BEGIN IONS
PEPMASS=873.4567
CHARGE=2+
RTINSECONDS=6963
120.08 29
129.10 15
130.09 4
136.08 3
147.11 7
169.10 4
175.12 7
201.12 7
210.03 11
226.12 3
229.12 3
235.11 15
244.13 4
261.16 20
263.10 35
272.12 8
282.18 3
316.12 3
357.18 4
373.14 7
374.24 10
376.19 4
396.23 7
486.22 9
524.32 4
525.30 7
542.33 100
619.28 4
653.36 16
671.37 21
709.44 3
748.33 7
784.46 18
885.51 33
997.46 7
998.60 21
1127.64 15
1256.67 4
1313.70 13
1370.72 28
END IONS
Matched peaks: 147.11 -> y1 +K, 261.16 -> y2 +N, 374.24 -> y3 +L, 542.33 -> y5 +PA, 671.37 -> y6 +E, 784.46 -> y7 +L, 885.51 -> y8 +T, 998.60 -> y9 +L, 1127.64 -> y10 +E, 1256.67 -> y11 +E, 1313.70 -> y12 +G, 1370.72 -> y13 +G, 263.10 -> b2 +FD, 376.19 -> b3 +I, 619.28 -> b6 +GGE, 748.33 -> b7 +E, 129.10 -> y1-H2O, 130.09 -> y1-NH3, 244.13 -> y2-NH3, 525.30 -> y5-NH3, 653.36 -> y6-H2O, 235.11 -> a2, 169.10 -> int. PA, 201.12 -> int. DI-CO, 229.12 -> int. DI, 282.18 -> int. PAL, 316.12 -> int. GEE, 357.18 -> int. IGGE, 373.14 -> int. GGEE, 396.23 -> int. PALN, 120.08 -> F immonium
Suggested sequence: FDIGGEELTLEPALNK (90%)
Formula: C78H124N18O27
Precursor mass error: +6.0 ppm
Share of listed intensity explained: 89%
Measured neutral mass: 1744.899 Da

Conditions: The digestion used trypsin. MS/MS acquired on Q Exactive.